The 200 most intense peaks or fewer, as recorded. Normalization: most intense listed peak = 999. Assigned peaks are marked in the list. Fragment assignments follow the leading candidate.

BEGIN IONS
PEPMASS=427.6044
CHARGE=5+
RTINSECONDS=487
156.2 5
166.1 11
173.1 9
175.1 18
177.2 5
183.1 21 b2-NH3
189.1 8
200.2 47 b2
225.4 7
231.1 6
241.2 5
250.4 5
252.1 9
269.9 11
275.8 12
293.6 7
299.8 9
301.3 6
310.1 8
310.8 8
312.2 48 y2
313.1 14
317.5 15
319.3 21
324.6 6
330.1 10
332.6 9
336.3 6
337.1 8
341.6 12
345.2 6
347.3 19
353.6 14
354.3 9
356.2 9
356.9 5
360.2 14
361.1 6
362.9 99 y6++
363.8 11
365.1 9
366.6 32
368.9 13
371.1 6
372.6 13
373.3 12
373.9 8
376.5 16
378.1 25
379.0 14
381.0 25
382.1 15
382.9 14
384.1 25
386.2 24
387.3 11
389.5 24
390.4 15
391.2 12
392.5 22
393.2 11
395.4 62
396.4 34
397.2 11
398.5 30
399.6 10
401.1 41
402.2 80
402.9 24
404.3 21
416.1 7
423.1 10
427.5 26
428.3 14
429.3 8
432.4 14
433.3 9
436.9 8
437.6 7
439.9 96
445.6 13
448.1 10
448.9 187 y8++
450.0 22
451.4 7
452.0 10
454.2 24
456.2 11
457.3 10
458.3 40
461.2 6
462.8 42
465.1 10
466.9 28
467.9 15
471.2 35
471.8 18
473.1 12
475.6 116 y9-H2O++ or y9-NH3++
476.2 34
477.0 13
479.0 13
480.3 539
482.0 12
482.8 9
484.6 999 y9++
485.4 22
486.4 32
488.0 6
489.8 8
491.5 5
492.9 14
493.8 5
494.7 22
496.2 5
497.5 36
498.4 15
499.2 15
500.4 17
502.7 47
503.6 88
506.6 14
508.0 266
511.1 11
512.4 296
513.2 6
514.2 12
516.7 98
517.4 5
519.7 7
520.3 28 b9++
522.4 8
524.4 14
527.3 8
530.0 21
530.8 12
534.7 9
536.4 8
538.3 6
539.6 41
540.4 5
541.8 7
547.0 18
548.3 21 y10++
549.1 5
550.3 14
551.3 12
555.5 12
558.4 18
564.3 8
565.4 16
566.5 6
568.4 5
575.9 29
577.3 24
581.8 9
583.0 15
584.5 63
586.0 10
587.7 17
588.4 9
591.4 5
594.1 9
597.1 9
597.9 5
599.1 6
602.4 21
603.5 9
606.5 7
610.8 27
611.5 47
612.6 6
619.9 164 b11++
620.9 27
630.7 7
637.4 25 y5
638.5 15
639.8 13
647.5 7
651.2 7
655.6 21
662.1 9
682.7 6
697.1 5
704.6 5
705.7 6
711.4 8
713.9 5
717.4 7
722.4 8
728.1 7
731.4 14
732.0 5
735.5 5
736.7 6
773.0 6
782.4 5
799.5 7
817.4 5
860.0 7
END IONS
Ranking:
1. AQSTEKHQEQAATSSTHHR - 0.99
PTMs: none | Formula: C85H136N32O33 | Theoretical neutral mass: 2132.9948 Da | Intensity explained: 31% | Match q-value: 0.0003 | Observed mass: 2132.986 Da | Residues the ladder does not order: A1-Q2, S3-E9, A12-T13, S15-H17, H18-R19

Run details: The study's record names Mus musculus and Rattus norvegicus. Experimental condition: method: Orbitrap Elite, nanoLC-MS/MS, CID top-10, positive; genotype: wild type; treatment: affinity purification with anti-GluA1-4 antibody mix. Enzyme used for proteolysis: trypsin. The fragmentation method was CID. The fragment scans are low resolution (about ±0.5 m/z).